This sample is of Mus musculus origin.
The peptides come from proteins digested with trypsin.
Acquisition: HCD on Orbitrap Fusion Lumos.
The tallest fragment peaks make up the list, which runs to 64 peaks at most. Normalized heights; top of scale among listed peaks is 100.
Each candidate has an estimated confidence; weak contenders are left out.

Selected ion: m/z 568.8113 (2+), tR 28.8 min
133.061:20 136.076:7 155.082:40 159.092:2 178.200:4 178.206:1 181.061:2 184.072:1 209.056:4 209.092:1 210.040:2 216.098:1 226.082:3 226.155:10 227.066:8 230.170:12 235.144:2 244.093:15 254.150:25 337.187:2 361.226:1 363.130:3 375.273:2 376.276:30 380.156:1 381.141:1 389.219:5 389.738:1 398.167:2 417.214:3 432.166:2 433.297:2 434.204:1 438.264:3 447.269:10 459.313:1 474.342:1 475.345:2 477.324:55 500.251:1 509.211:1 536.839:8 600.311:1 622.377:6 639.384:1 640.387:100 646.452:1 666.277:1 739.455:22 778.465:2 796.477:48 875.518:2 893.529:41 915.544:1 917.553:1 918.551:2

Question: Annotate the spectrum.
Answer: 640.387 y3; 477.324 y2; 796.477 y5; 893.529 y6; 155.082 PG internal; 376.276 y1; 254.150 PGV internal; 739.455 y4; 244.093 b2; 230.170 whole tag; 447.269 y6++; 227.066 b2-NH3; 136.076 imm Y; 622.377 y3-H2O; 438.264 y6-H2O++; 226.082 b2-H2O; 417.214 PGVY internal; 398.167 b4; 778.465 y5-H2O; 875.518 y6-H2O; 381.141 b4-NH3; 389.738 y5-H2O++; 380.156 b4-H2O; 459.313 y2-H2O; 361.226 y4-H2O++; 216.098 a2

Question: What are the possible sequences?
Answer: DQPGVYTK(tmt)
Chance of being right: 99%

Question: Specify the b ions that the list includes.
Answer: b2 and b4.

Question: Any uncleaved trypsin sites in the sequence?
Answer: None present.

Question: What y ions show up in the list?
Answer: y1, y2, y3, y4, y5 and y6.

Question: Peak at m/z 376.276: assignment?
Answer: For m/z 376.276, the assignment is y1: the last residue (K), charge 1+.